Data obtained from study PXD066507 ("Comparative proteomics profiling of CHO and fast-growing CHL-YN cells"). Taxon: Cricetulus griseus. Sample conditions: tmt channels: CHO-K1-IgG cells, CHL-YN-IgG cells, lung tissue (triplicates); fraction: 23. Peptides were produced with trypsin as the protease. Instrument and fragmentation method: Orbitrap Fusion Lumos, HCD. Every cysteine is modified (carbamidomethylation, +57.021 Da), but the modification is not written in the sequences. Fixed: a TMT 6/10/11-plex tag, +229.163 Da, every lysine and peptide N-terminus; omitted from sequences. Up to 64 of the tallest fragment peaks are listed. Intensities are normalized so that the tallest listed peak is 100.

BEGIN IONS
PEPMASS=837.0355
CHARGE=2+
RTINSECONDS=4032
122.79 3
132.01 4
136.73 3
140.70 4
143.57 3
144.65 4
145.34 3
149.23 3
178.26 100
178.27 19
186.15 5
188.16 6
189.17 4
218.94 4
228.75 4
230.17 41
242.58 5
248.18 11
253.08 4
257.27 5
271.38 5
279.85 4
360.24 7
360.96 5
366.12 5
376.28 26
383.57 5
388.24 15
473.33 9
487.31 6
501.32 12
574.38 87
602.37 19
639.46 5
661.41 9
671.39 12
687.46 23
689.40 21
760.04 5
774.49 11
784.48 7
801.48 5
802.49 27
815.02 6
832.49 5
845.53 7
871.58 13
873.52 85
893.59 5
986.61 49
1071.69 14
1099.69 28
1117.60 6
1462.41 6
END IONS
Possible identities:
* GTLTSLALLPTK - very strong
PTMs: only the fixed ones; Monoisotopic mass: 1672.0541 Da; Share of listed intensity explained: 66%; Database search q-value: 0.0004; Taxon: Cricetulus griseus; Observed mass: 1672.056 Da
Ions assigned: 376.28 -> y1 +K, 574.38 -> y3 +PT, 687.46 -> y4 +L, 871.58 -> y6 +AL, 1071.69 -> y8 +SL, 388.24 -> b2 +GT, 501.32 -> b3 +L, 602.37 -> b4 +T, 689.40 -> b5 +S, 802.49 -> b6 +L, 873.52 -> b7 +A, 986.61 -> b8 +L, 1099.69 -> b9 +L, 671.39 -> b5-H2O, 784.48 -> b6-H2O, 360.24 -> a2, 473.33 -> a3, 661.41 -> a5, 774.49 -> a6, 845.53 -> a7, 230.17 -> whole tag